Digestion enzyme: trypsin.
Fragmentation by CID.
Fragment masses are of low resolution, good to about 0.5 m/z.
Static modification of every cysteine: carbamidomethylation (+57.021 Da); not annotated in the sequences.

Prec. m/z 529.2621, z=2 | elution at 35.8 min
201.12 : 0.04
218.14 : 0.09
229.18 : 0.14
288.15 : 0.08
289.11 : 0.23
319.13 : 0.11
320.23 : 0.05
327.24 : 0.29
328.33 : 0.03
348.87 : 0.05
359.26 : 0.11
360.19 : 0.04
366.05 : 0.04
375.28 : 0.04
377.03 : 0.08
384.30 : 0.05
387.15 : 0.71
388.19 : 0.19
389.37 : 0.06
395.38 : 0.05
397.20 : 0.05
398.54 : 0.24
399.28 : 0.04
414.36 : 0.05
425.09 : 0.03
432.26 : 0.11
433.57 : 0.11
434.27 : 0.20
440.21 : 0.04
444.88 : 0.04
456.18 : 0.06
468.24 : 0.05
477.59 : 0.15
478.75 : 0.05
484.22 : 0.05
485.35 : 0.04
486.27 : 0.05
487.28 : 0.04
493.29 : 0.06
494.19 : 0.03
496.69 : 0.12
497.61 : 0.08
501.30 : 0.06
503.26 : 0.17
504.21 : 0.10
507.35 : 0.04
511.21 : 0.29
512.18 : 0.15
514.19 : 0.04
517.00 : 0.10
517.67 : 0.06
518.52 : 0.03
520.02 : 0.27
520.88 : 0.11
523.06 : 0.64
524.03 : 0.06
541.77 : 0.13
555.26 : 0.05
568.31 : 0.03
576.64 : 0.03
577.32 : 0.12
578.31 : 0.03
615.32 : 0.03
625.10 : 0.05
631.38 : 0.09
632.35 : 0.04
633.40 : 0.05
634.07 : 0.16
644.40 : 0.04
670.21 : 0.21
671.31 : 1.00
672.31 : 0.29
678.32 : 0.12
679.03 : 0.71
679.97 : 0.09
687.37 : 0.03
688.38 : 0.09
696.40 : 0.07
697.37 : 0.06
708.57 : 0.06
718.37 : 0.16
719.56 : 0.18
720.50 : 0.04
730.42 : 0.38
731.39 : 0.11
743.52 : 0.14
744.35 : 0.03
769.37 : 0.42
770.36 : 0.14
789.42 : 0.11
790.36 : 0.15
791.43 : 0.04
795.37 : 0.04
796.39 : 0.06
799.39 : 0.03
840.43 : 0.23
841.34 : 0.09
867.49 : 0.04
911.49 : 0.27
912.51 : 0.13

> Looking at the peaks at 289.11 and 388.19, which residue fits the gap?
That is a gap of 99.08, so it matches valine (V) (residue mass 99.07).

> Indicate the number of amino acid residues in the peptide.
11 residues long.

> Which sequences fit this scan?
TGEVPADVAAQ
Conf.: near certain

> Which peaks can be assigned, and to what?
218.14 is y2; 289.11 is y3; 388.19 is y4; 503.26 is y5; 671.31 is y7; 770.36 is y8; 288.15 is b3; 387.15 is b4; 484.22 is b5; 555.26 is b6; 670.21 is b7; 769.37 is b8; 840.43 is b9; 911.49 is b10; 359.26 is a4; 389.37 is y4 M+1; 672.31 is y7 M+1; 841.34 is b9 M+1; 912.51 is b10 M+1

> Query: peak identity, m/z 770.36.
m/z 770.36 is due to y8, that is, the last 8 residues (VPADVAAQ), charge 1+.

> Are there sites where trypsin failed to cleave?
No.